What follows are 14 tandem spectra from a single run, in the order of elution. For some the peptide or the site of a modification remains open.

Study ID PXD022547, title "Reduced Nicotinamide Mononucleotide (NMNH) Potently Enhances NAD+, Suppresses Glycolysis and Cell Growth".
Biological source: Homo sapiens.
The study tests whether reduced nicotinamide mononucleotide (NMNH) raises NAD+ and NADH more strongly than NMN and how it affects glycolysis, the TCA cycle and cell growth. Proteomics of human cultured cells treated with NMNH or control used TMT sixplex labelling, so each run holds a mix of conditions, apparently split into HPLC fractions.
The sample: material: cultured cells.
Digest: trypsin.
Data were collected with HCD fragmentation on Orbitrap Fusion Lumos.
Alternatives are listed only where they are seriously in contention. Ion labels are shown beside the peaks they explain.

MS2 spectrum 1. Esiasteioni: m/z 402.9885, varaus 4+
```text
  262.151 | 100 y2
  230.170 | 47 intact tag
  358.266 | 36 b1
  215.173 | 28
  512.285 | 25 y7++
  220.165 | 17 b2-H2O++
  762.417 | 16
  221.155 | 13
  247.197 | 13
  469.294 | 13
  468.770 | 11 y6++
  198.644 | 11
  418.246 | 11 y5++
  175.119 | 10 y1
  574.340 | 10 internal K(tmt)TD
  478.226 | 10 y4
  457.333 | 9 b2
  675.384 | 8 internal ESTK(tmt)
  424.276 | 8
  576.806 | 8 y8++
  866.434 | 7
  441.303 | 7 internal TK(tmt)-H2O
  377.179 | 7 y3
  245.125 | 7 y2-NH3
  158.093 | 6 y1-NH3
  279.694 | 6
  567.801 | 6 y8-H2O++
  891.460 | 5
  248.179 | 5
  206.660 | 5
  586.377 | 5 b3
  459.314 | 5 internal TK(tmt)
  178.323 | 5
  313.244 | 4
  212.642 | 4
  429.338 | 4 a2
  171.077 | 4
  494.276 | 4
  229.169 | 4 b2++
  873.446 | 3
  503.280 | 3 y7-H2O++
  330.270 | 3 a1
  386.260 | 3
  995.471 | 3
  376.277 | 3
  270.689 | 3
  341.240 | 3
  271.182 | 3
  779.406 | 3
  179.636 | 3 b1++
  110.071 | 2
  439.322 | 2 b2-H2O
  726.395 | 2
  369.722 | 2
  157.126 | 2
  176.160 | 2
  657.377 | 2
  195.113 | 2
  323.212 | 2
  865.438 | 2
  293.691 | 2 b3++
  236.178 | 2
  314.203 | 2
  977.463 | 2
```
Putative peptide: (tmt)-KVESTK(tmt)TDSR
Confidence: 0.95
Also possible: none
Modifications: a TMT 6/10/11-plex tag on the N-terminus and a TMT 6/10/11-plex tag on K6 | Mass error: +0.0 ppm | Protein: Peptidyl-prolyl cis-trans isomerase B (PPIB, P23284) | Protein's organism: Homo sapiens | Neutral mass: 1607.925 Da

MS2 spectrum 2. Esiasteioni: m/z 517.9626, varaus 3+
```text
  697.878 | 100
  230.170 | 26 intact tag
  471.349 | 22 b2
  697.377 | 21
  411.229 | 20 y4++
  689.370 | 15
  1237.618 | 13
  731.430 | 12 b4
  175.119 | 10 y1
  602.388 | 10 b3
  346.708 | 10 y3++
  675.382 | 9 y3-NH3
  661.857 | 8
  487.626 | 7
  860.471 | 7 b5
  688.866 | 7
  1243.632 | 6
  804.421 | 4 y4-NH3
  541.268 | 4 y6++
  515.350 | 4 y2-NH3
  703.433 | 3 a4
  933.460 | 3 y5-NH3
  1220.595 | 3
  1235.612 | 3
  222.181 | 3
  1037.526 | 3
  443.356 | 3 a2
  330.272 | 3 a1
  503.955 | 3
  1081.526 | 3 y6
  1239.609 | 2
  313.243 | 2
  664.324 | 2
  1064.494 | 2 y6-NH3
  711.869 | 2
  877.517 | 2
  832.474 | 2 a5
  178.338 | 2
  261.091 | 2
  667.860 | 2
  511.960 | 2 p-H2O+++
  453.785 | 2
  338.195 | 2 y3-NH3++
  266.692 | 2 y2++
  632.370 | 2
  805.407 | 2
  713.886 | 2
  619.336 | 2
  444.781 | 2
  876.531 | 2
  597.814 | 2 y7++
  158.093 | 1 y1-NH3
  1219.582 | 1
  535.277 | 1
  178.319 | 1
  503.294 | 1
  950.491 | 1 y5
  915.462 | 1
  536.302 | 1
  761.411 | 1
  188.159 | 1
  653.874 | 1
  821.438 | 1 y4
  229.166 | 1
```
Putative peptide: K(tmt)LMEEC(cam)K(tmt)R
Confidence: 0.85
Also possible: (tmt)-KLMEEC(cam)K(tmt)R [0.15]
Modifications: a TMT 6/10/11-plex tag on K1, carbamidomethylation on C6 and a TMT 6/10/11-plex tag on K7 | Mass error: -1.2 ppm | Protein: Vesicle-associated membrane protein-associated protein A (VAPA, Q9P0L0) | Protein's organism: Homo sapiens | Neutral mass: 1550.866 Da

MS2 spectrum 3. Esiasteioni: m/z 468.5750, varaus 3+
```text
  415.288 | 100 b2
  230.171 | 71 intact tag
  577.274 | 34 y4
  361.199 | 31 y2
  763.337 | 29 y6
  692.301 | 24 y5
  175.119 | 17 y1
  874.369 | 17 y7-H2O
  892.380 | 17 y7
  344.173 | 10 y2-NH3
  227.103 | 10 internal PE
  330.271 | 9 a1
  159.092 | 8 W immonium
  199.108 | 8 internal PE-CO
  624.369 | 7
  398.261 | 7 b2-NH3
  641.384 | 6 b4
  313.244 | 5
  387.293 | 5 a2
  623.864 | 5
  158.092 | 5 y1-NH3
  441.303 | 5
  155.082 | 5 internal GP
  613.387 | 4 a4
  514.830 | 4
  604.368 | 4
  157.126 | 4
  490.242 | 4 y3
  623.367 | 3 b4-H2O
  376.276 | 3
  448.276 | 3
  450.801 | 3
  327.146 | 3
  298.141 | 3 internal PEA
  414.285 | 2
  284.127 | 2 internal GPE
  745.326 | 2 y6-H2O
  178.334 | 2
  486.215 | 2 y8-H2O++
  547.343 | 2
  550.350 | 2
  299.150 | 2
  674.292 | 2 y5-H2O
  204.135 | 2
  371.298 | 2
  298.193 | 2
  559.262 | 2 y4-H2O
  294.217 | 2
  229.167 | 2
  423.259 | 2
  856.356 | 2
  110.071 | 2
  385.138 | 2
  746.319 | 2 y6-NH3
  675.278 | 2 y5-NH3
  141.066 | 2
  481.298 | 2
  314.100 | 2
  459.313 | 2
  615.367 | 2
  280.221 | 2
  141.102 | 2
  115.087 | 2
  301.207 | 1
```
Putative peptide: K(tmt)GPEADSEWR
Confidence: 0.70
Also possible: (tmt)-KGPEADSEWR [0.30]
Protein: Eukaryotic translation initiation factor 3 subunit A (EIF3A, Q14152) | Protein's organism: Homo sapiens | Neutral mass: 1402.703 Da

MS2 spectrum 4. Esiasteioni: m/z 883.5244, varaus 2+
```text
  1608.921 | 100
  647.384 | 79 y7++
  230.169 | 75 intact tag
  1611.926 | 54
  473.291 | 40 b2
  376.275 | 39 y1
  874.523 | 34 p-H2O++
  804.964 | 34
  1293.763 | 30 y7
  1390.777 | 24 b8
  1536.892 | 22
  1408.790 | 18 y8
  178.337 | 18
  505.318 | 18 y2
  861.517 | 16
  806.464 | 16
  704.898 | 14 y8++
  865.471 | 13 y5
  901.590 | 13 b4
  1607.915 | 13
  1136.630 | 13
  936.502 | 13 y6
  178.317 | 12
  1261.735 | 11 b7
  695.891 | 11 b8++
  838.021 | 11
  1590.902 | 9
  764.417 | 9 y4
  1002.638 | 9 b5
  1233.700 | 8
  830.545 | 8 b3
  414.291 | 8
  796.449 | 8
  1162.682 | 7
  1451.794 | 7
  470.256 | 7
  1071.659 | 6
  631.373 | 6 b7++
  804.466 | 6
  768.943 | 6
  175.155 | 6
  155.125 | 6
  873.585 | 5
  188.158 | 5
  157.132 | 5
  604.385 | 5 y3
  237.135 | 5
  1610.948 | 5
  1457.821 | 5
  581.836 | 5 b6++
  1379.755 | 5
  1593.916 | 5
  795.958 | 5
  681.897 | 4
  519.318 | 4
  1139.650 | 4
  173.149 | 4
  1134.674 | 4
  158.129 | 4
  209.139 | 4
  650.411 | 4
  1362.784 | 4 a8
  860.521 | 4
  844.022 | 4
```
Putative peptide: (tmt)-KDK(tmt)ATC(cam)VEK(tmt)
Confidence: 0.55
Also possible: K(tmt)DK(tmt)ATC(cam)VEK(tmt) [0.40]
Protein: Serotransferrin (TF, Q29443) | Protein's organism: Bos taurus | Neutral mass: 1765.034 Da

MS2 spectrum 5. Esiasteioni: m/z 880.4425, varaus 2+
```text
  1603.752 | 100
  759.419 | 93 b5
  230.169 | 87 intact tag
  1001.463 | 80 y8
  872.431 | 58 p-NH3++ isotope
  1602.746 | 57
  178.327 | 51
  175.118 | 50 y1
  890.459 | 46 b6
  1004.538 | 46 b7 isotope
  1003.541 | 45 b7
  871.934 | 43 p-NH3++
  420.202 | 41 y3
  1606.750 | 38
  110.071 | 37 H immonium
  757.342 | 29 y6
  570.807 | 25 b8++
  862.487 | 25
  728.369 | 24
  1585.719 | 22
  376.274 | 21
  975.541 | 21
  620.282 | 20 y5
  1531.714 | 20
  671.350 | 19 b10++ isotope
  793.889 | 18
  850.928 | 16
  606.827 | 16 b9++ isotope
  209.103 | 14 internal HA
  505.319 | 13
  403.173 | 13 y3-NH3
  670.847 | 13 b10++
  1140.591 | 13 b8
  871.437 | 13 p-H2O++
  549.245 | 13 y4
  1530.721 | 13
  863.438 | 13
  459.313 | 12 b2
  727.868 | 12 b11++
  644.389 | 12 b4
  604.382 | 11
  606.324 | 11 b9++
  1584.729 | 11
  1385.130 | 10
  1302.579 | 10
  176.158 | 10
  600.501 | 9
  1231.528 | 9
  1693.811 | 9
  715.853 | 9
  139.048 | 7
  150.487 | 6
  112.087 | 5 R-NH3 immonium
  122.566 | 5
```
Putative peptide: K(tmt)TANDMIHAENMR
Confidence: 0.70
Also possible: (tmt)-KTANDMIHAENMR [0.30]
Protein: Moesin (MSN, P26038) | Protein's organism: Homo sapiens | Neutral mass: 1758.870 Da

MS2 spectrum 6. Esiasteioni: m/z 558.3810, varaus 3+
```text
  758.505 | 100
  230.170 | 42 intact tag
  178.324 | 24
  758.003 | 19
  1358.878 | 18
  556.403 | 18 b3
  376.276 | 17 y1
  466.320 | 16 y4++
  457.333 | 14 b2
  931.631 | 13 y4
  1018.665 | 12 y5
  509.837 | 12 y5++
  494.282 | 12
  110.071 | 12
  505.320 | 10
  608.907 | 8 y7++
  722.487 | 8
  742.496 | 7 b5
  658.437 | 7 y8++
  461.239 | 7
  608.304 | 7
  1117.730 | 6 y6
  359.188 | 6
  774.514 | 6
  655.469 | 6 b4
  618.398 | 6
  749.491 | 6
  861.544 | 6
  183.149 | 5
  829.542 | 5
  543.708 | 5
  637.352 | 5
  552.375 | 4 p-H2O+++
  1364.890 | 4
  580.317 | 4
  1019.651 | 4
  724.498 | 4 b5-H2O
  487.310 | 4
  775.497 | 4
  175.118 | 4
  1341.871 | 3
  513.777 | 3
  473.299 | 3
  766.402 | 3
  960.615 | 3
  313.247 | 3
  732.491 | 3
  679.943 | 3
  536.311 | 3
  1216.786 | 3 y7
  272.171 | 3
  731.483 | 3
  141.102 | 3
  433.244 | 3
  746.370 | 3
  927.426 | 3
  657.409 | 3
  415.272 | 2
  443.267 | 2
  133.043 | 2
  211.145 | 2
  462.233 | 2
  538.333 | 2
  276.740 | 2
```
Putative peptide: K(tmt)VVVSPTK(tmt)K(tmt)
Confidence: 0.80
Also possible: (tmt)-KVVVSPTK(tmt)K(tmt) [0.15]
Protein: Nucleolin (NCL, P19338) | Protein's organism: Homo sapiens | Neutral mass: 1672.121 Da

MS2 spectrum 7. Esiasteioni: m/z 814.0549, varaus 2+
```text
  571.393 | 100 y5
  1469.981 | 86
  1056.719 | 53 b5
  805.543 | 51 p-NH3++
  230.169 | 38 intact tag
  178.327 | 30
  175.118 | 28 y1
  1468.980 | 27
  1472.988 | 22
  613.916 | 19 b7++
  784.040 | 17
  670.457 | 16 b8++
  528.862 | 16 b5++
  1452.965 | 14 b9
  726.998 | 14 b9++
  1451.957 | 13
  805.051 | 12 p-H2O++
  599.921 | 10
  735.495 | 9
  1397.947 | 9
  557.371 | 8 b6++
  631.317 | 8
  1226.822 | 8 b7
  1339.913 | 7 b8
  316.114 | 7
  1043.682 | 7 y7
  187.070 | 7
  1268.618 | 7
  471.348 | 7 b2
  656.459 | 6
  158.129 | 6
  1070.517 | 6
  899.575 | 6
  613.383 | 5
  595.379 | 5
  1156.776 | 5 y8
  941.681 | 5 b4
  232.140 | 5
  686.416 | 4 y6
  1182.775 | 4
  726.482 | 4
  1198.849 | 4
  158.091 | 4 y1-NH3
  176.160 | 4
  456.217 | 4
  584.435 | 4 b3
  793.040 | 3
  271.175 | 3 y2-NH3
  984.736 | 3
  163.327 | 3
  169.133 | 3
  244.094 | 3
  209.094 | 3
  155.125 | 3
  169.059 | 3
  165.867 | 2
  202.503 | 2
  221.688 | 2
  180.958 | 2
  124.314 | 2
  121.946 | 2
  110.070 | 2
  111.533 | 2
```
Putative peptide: (tmt)-KLIK(tmt)DGLIIR
Confidence: 0.80
Also possible: K(tmt)LIK(tmt)DGLIIR [0.15]
Protein: Large ribosomal subunit protein eL19 (RPL19, P84098) | Protein's organism: Homo sapiens | Neutral mass: 1626.095 Da

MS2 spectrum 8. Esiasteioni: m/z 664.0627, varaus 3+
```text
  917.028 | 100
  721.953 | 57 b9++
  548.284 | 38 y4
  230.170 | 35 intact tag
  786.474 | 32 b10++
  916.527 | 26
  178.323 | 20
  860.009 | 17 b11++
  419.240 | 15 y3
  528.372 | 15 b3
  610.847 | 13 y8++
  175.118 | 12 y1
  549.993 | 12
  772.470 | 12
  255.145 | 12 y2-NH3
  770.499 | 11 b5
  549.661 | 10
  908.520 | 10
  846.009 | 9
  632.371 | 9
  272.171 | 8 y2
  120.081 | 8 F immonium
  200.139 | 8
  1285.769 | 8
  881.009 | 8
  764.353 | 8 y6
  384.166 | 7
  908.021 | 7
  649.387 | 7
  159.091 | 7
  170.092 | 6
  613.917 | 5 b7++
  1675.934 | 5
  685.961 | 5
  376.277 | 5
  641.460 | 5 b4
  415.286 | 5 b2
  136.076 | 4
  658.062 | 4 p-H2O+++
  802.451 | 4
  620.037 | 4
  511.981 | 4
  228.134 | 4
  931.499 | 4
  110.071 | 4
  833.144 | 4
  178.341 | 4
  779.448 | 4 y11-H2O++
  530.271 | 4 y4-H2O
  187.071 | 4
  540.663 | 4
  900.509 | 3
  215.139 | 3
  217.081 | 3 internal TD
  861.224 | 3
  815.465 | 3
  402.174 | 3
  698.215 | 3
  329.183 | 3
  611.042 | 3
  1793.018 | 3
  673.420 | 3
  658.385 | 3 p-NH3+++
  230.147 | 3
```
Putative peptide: (tmt)-KGLIEVK(tmt)TDEFPR
Confidence: 0.80
Also possible: K(tmt)GLIEVK(tmt)TDEFPR [0.20]
Protein: Acetyl-CoA acetyltransferase, cytosolic (ACAT2, Q9BWD1) | Protein's organism: Homo sapiens | Neutral mass: 1989.166 Da

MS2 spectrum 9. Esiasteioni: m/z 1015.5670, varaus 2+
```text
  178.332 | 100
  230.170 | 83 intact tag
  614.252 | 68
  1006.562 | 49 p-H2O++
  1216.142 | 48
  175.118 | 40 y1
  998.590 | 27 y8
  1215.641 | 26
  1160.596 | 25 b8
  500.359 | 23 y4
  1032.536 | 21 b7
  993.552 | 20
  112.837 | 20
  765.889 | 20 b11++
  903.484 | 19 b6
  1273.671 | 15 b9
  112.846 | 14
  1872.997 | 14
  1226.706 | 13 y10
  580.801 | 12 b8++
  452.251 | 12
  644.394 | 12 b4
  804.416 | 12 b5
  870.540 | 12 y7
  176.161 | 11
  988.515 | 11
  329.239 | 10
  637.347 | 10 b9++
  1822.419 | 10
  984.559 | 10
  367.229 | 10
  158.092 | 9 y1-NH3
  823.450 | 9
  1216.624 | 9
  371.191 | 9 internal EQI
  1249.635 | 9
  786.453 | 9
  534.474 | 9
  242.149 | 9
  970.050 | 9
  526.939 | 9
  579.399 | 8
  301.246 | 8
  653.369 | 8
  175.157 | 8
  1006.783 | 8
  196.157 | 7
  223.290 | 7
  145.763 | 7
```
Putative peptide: (tmt)-KGTQC(cam)VEQIQELVLR
Confidence: 0.65
Also possible: K(tmt)GTQC(cam)VEQIQELVLR [0.25]
Protein: BRCA2 and CDKN1A-interacting protein (BCCIP, Q9P287) | Protein's organism: Homo sapiens | Neutral mass: 2029.119 Da

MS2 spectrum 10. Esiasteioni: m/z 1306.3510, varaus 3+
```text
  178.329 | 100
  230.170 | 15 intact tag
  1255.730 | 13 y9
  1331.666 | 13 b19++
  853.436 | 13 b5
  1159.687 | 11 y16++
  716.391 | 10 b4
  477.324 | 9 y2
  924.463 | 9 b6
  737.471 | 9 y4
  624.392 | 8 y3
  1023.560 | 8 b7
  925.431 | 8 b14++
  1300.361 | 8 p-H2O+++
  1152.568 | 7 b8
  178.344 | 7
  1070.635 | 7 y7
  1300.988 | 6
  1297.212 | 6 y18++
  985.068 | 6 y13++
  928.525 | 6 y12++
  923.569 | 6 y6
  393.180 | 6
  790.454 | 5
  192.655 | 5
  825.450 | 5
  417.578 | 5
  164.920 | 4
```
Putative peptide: (tmt)-Q(deam)QTQHAVEGDC(cam)DIHVLK(tmt)QDGQFSVLFTK(tmt)
Confidence: 0.60
Also possible: (tmt)-QQTQ(deam)HAVEGDC(cam)DIHVLK(tmt)QDGQFSVLFTK(tmt) [0.20]; (tmt)-QQ(deam)TQHAVEGDC(cam)DIHVLK(tmt)QDGQFSVLFTK(tmt) [0.15]
Protein: Alpha-2-HS-glycoprotein (AHSG, P12763) | Protein's organism: Bos taurus | Neutral mass: 3916.031 Da

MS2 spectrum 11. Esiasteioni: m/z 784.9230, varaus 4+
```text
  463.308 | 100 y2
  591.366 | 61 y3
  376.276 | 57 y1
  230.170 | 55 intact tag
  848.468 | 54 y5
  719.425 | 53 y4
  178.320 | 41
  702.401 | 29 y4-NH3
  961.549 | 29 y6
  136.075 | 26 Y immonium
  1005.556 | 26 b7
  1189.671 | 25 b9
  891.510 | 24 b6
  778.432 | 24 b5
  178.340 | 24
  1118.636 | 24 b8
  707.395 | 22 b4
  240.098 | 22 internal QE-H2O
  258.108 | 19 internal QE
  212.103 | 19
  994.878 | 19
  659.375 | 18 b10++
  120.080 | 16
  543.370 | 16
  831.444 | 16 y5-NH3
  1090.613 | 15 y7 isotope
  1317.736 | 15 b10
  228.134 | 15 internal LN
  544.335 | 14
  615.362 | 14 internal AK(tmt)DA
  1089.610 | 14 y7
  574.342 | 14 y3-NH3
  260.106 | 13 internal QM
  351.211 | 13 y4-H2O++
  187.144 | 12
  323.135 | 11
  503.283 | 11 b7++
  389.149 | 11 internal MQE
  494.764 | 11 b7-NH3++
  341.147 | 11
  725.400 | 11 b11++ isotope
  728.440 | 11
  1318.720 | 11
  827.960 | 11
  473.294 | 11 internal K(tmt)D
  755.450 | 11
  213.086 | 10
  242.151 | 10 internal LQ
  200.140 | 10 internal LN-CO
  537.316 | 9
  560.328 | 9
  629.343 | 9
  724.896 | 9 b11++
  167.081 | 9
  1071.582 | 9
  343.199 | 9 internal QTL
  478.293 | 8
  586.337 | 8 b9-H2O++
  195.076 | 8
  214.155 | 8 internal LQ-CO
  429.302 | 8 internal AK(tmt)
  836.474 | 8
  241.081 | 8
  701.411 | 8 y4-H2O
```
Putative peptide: YAK(tmt)DALNLAQMQEQTLQLEQQSK(tmt)
Confidence: 0.99
Also possible: none
Modifications: a TMT 6/10/11-plex tag on K3 and a TMT 6/10/11-plex tag on K23 | Mass error: -0.4 ppm | Protein: ATPase family AAA domain-containing protein 3A (ATAD3A, Q9NVI7) | Protein's organism: Homo sapiens | Neutral mass: 3135.663 Da

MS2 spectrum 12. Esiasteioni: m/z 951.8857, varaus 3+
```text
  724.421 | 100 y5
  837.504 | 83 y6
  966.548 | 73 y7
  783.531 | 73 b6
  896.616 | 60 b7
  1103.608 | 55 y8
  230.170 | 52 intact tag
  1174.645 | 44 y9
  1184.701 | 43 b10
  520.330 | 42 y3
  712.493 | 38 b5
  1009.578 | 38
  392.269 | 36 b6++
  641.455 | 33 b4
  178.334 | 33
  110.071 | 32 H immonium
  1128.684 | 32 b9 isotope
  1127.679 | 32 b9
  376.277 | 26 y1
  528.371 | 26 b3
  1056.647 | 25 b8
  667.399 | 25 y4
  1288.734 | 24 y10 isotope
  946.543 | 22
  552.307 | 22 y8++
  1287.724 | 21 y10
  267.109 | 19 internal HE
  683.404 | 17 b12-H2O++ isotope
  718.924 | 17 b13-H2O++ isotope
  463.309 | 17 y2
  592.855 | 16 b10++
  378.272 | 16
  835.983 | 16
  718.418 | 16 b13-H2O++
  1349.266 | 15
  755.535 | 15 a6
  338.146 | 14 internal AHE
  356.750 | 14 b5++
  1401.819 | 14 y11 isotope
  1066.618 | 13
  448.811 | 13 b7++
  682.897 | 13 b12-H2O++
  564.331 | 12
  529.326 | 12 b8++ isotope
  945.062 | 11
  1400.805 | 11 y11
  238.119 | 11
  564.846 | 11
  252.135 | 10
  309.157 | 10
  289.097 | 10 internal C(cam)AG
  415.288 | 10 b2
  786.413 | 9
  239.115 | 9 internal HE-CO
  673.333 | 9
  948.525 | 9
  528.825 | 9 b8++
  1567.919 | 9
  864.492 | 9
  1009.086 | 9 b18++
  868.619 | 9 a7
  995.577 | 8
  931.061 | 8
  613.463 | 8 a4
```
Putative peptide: K(tmt)GLIAAIC(cam)AGPTALLAHEIGFGSK(tmt)
Confidence: 0.85
Also possible: (tmt)-KGLIAAIC(cam)AGPTALLAHEIGFGSK(tmt) [0.10]
Modifications: a TMT 6/10/11-plex tag on K1, carbamidomethylation on C8 and a TMT 6/10/11-plex tag on K24 | Mass error: +0.0 ppm | Protein: Parkinson disease protein 7 (PARK7, Q99497) | Protein's organism: Homo sapiens | Neutral mass: 2852.635 Da

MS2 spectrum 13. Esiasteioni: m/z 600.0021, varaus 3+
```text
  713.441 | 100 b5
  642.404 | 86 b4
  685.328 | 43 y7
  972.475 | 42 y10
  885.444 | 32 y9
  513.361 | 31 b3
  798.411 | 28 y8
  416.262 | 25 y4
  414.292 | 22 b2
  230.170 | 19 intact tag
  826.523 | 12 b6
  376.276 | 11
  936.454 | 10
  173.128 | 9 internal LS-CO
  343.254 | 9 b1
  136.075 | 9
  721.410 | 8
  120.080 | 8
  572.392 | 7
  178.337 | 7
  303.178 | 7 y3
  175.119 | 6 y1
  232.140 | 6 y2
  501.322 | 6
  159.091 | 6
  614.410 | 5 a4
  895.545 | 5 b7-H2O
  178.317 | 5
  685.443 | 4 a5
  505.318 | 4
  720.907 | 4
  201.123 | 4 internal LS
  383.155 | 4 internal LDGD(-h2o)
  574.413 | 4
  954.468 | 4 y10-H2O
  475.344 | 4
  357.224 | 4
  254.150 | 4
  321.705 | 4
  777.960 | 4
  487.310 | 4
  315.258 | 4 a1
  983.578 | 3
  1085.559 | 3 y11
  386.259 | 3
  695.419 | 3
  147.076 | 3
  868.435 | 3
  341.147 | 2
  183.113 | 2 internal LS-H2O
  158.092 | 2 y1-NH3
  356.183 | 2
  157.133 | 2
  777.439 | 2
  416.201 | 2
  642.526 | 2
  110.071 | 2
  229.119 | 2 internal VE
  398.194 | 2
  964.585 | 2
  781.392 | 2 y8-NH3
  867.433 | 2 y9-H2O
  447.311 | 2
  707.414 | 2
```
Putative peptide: (tmt)-LAVEALSSLDGD(-h2o)LAGR
Confidence: 0.45
Also possible: (tmt)-LAVEALSSLD(-h2o)GDLAGR [0.45]
Protein: Creatine kinase B-type (CKB, P12277) | Protein's organism: Homo sapiens | Neutral mass: 1796.984 Da

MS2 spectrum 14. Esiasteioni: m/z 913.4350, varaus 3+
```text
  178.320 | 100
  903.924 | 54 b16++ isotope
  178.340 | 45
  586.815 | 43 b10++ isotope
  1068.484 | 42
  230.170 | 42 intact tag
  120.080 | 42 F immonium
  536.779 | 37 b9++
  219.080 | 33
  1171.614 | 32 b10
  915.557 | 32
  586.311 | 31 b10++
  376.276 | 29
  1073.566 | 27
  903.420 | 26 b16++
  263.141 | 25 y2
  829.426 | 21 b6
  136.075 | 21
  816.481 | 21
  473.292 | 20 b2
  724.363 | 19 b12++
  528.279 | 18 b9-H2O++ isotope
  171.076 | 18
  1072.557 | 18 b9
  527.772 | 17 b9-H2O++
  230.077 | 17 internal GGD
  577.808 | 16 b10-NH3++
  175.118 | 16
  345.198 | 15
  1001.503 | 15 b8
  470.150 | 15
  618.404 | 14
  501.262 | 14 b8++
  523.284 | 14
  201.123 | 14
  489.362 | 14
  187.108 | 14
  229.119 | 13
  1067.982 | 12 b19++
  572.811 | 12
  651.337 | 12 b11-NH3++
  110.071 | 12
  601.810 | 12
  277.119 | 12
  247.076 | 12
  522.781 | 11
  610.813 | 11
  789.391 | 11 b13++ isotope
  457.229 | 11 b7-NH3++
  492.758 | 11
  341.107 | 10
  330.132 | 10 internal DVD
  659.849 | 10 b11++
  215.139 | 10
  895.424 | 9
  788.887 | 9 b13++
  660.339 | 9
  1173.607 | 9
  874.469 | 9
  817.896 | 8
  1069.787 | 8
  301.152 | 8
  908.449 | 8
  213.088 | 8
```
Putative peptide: DK(tmt)PSGDTAAVFEEGGDVDDLLDMI
Confidence: 0.90
Also possible: none
Modifications: a TMT 6/10/11-plex tag on K2 | Mass error: -0.4 ppm | Protein: X-ray repair cross-complementing protein 5 (XRCC5, P13010) | Protein's organism: Homo sapiens | Neutral mass: 2737.283 Da